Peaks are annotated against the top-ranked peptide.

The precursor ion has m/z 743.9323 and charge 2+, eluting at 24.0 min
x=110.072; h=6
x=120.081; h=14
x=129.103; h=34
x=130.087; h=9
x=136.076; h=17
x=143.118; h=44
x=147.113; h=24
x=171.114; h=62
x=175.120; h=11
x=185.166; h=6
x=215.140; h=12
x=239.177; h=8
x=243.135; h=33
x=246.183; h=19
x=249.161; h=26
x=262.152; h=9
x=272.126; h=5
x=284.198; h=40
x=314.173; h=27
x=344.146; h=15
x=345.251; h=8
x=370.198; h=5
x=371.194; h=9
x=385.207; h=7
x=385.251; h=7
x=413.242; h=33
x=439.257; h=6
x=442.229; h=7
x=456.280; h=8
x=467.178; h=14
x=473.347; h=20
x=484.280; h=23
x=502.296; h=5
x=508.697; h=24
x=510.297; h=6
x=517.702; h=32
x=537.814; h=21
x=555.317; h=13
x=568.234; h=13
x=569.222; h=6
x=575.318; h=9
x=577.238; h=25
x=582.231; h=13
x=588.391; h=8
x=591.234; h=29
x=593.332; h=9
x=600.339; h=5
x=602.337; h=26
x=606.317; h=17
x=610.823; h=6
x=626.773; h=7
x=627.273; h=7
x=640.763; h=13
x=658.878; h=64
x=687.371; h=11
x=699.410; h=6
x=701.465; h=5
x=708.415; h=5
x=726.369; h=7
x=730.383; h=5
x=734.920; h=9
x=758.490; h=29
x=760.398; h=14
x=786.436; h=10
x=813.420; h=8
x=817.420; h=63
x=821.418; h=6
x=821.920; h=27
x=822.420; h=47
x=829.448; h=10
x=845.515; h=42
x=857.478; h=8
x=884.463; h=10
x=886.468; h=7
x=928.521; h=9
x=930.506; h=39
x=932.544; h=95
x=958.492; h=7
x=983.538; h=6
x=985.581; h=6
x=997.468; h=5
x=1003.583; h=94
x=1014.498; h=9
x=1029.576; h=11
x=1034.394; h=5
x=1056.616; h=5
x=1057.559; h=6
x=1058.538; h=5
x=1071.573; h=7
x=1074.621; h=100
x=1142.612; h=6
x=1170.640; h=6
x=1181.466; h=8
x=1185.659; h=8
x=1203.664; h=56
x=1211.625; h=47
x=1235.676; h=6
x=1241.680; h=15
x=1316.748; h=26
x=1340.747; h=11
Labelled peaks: 147.113 -> y1, 246.183 -> y2, 345.251 -> y3, 473.347 -> y4, 701.465 -> y6, 845.515 -> y8, 932.544 -> y9, 1003.583 -> y10, 502.296 -> y10(2+), 1074.621 -> y11, 537.814 -> y11(2+), 1203.664 -> y12, 602.337 -> y12(2+), 1316.748 -> y13, 658.878 -> y13(2+), 708.415 -> y14(2+), 171.114 -> b2, 284.198 -> b3, 413.242 -> b4, 484.280 -> b5, 555.317 -> b6, 1142.612 -> b12, 1241.680 -> b13, 1340.747 -> b14, 129.103 -> y1-H2O, 130.087 -> y1-NH3, 985.581 -> y10-H2O, 1056.616 -> y11-H2O, 1185.659 -> y12-H2O, 593.332 -> y12-H2O(2+), 699.410 -> y14-H2O(2+), 143.118 -> a2, 734.920 -> p-H2O(2+), 215.140 -> LE-CO internal, 243.135 -> LE internal, 272.126 -> EAA internal, 314.173 -> LEA internal, 385.207 -> LEAA internal
Putative peptide: AVLEAASSGLDKVVK - almost certain
Chemical formula: C65H115N17O22 | Calculated monoisotopic mass: 1485.8403 Da | Precursor mass error: +6.6 ppm | Bonds covered: 12 of 14 | Source protein: Endoribonuclease, L-PSP family (DVU_2203, Q729Z4) | Protein positions: 59-73 | Protein's organism: Nitratidesulfovibrio vulgaris

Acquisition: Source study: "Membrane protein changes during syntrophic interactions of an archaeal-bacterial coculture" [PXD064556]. Species listed for the study: Nitratidesulfovibrio vulgaris str. Hildenborough and Methanococcus maripaludis S2. Experimental condition: material: whole cells; medium: CCMA medium, anaerobic, 37 °C; time: stationary phase. Enzymatic digestion was performed using trypsin. Acquisition details: instrument Orbitrap Exploris 480, fragmentation HCD.